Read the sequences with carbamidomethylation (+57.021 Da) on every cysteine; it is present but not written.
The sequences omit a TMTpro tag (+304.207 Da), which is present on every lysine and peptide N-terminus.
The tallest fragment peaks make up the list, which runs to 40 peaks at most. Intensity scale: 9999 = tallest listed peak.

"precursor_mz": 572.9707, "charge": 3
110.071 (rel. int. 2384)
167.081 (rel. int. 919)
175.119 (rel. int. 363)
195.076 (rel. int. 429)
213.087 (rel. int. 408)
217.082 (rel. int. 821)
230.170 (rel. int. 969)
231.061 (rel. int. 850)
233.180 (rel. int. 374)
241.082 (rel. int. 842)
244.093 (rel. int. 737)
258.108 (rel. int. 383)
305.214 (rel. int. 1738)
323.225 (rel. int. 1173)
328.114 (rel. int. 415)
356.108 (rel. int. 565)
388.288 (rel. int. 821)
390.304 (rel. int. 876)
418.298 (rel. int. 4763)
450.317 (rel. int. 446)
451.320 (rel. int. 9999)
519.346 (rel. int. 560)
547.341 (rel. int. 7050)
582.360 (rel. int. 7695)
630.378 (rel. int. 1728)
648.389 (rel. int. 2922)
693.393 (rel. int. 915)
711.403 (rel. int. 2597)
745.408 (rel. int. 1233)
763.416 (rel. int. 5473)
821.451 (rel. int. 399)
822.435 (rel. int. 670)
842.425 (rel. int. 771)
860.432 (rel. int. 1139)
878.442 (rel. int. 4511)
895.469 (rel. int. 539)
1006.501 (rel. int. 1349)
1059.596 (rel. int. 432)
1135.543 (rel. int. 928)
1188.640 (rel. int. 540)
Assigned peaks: y1 (451.320) | y2 (582.360) | b2 (547.341) | b4 (763.416) | b1 (418.298) | b5 (878.442) | b3 (648.389) | y3 (711.403) | cleaved tag (305.214) | b3-H2O (630.378) | b6 (1006.501) | b4-H2O (745.408) | b5-H2O (860.432) | b7 (1135.543) | y3-H2O (693.393) | a1 (390.304) | internal DD (231.061) | internal TD (217.082) | internal DQ (244.093) | y4-NH3 (822.435) | a2 (519.346) | y4-H2O (821.451) | internal QE (258.108)
Top candidate: LETDDQEMK 99%
Modified residues: only the fixed ones
Monoisotopic mass: 1715.8897 Da
Precursor error: +0.3 ppm
Order not fixed by the main ion series: none

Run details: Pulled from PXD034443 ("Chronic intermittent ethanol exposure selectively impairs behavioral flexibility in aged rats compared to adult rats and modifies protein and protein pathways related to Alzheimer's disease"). The sample is from Rattus norvegicus. The proteins had been digested by trypsin. Run on Q Exactive HF.